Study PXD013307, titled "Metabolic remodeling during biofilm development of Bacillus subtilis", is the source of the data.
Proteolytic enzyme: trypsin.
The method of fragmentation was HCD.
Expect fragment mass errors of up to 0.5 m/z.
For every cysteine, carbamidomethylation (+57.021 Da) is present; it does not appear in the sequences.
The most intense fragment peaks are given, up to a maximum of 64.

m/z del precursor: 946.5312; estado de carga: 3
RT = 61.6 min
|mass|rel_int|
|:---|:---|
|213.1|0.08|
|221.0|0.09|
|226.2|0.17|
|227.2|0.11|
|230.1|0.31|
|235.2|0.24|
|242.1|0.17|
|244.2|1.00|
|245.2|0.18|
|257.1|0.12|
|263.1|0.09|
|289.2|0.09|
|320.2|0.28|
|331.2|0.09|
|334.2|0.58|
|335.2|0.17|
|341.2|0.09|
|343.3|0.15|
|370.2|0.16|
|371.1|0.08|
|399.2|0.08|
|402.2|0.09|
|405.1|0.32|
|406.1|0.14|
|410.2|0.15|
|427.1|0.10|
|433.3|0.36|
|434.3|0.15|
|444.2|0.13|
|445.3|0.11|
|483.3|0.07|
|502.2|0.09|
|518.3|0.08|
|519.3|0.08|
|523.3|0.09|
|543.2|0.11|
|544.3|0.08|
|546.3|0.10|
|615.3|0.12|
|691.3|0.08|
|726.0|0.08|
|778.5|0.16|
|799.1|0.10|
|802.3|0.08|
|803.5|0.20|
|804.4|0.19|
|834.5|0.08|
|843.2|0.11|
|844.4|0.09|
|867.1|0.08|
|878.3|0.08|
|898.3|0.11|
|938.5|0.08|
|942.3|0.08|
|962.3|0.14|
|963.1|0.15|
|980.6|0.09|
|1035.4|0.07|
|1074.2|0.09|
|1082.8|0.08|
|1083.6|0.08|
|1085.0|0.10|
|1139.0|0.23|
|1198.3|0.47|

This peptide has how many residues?
Residues: 25.

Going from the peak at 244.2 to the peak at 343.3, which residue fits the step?
The residue mass of valine (V) is 99.1, which matches the gap of 99.1.

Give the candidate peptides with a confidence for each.
  IGYVIQQIGLFPHMTIQQNISLVPK | very strong, 99%

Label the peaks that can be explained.
y(2)-H2O (226.2), y(2) (244.2), b(3) (334.2), y(3) (343.3), b(4) (433.3), y(5) (543.2), b(5) (546.3), b(7) (802.3), y(14)++ (803.5)

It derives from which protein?
Choline transport ATP-binding protein OpuBA (opuBA, Q45460), residues 78 to 102; number of other genes with the same peptide: 1.

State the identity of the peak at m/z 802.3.
m/z 802.3 is assigned as b(7), that is, the first 7 residues (IGYVIQQ), charge 1+.

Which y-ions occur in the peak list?
y2, y3, y5 and y14.

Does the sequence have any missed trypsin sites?
No missed cleavages.